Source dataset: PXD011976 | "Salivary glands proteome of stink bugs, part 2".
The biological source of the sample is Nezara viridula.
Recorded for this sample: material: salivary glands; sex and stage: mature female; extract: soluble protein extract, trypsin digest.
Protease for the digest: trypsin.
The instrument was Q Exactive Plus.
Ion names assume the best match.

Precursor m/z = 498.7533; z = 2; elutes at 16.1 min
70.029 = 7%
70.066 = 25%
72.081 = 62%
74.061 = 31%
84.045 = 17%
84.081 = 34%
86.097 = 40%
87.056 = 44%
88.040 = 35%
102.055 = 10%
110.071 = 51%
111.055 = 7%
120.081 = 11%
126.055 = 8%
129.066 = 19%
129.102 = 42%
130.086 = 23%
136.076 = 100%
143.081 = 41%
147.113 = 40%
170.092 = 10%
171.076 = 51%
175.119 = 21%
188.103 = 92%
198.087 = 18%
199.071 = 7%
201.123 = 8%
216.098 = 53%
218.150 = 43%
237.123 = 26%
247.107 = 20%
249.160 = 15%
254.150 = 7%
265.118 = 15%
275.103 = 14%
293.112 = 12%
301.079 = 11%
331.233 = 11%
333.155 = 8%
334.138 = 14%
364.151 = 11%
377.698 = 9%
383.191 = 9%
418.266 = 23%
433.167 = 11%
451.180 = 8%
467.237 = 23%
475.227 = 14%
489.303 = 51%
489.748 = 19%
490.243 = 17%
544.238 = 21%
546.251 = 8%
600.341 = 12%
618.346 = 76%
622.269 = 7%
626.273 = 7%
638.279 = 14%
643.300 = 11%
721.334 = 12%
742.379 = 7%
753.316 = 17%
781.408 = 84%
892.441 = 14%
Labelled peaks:
mz,ion
147.11,y1
218.15,y2
331.23,y3
418.27,y4
489.30,y5
618.35,y6
781.41,y7
216.10,b2
129.10,y1-H2O
130.09,y1-NH3
201.12,y2-NH3
600.34,y6-H2O
198.09,b2-H2O
199.07,b2-NH3
87.06,a1
188.10,a2
489.75,precursor-H2O++
490.24,precursor-NH3++
237.12,TY-CO internal
247.11,TY-H2O internal
265.12,TY internal
275.10,YE-H2O internal
293.11,YE internal
364.15,YEA internal
451.18,YEAS internal
74.06,T immonium
84.05,E-H2O immonium
84.08,K-NH3 immonium
86.10,L/I immonium
102.06,E immonium
136.08,Y immonium
Call: NTYEASIAK
Estimated confidence: 0.99
Mods: none; Calculated mass: 995.4924 Da; Share of listed intensity explained: 63%; Bonds covered: 7 of 8; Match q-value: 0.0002; Protein: Medium-chain specific acyl-CoA dehydrogenase, mitochondrial (NEZAVI_LOCUS2722, A0A9P0GXU6); Residues: 339-347; Species: Nezara viridula; Precursor neutral mass: 995.492 Da; Residues the ladder does not order: N1-T2
Probable second peptide in the scan: KGDNEVVDYNADR (3+, m/z 498.90): y1 175.12, y4 475.23, b5 544.24, b6 643.30, y6 753.32